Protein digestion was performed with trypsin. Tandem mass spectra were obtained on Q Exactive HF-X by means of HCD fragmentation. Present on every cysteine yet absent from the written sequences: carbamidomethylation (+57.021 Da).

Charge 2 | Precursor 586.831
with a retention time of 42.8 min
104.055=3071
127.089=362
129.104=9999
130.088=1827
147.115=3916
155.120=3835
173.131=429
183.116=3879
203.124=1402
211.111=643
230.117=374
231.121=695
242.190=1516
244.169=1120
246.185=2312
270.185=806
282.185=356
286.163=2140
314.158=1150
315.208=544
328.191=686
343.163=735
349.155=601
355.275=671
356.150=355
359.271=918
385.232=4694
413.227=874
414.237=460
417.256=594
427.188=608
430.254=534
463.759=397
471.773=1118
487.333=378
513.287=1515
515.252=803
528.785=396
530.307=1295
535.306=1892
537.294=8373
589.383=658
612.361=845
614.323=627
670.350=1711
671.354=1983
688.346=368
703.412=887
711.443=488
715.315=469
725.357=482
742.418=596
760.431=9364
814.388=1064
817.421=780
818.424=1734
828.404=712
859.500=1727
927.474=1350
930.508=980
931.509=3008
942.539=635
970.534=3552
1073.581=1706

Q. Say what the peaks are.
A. 104.055 (Imm-M), 129.104 (y1-H2O), 130.088 (y1-NH3), 147.115 (y1), 155.120 (internal-T(-h2o)V-CO), 183.116 (internal-T(-h2o)V), 203.124 (a2), 230.117 (internal-TQ), 231.121 (b2), 246.185 (y2), 286.163 (a3), 314.158 (b3), 359.271 (y3), 385.232 (a4), 413.227 (b4), 430.254 (y8++), 471.773 (y9++), 487.333 (y4), 528.785 (y10-NH3++), 537.294 (y10++), 703.412 (y6), 742.418 (y7-H2O), 760.431 (y7), 814.388 (b8), 859.500 (y8), 927.474 (b9), 942.539 (y9), 1073.581 (y10)

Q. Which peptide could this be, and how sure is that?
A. VMT(-h2o)VGDTQLVK, probable, 90%

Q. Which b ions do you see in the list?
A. b2, b3, b4, b8 and b9.

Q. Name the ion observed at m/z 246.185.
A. m/z 246.185 is y2: the last 2 residues (VK), charge 1+.

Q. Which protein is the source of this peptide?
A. Glyceraldehyde-3-phosphate dehydrogenase (gap, A0A1D2K175, Brochothrix thermosphacta), residues 301 to 311; it is shared, with other genes numbering 1.

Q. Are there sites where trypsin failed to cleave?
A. None.